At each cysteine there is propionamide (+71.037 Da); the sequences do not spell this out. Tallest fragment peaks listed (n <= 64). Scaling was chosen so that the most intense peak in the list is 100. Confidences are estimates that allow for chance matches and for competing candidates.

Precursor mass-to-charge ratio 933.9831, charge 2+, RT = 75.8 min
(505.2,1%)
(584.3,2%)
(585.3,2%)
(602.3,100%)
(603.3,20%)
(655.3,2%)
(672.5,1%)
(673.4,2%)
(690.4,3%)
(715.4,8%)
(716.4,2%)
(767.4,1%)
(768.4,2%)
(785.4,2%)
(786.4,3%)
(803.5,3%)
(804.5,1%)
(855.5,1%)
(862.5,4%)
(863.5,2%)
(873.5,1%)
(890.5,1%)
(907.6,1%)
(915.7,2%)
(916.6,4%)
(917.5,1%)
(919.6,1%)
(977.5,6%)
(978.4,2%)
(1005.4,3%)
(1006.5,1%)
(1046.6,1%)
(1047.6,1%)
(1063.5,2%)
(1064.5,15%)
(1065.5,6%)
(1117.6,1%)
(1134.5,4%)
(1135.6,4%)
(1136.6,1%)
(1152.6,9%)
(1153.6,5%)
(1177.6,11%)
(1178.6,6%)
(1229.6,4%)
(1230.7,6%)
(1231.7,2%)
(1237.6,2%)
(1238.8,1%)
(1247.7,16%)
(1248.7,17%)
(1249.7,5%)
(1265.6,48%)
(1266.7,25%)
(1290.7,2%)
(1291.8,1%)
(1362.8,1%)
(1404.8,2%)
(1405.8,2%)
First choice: TTFLNILSDFIPSNER
Probability correct: 0.99
Mass error: -0.4 ppm
Cleavages seen: 9 of 15
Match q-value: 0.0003
Precursor neutral mass: 1865.952 Da
Order not shown by the fragments: T1-L4, S13-R16
Ion assignments: 505.2 [y4]; 584.3 [y5-H2O]; 585.3 [y5-NH3]; 602.3 [y5]; 603.3 [y5 iso1]; 673.4 [b6-NH3]; 690.4 [b6]; 715.4 [y6]; 716.4 [y6 iso1]; 785.4 [b7-H2O]; 786.4 [b7-NH3]; 803.5 [b7]; 804.5 [b7 iso1]; 862.5 [y7]; 863.5 [y7 iso1]; 890.5 [b8]; 1005.4 [b9]; 1006.5 [b9 iso1]; 1064.5 [y9]; 1065.5 [y9 iso1]; 1134.5 [b10-H2O]; 1152.6 [b10]; 1153.6 [b10 iso1]; 1177.6 [y10]; 1178.6 [y10 iso1]; 1247.7 [b11-H2O]; 1248.7 [b11-NH3]; 1249.7 [b11-NH3 iso1]; 1265.6 [b11]; 1266.7 [b11 iso1]; 1290.7 [y11]; 1291.8 [y11 iso1]; 1362.8 [b12]; 1404.8 [y12]; 1405.8 [y12 iso1]

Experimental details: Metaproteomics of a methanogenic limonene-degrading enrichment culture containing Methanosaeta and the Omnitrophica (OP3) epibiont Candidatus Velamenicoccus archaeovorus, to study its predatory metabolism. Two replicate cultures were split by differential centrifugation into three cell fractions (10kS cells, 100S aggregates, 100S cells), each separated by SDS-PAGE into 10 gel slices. Recorded for this sample: run type: fraction series; organism: Methanosaeta and Candidatus Velamenicoccus archaeovorus (enrichment culture); material: cells; medium: methanogenic medium with limonene as carbon source; fraction: gel slice 02. Proteolysis: trypsin. Mass spectrometer: LTQ Orbitrap Velos. Fragmentation method: CID. Fragment tolerance: 0.5 m/z.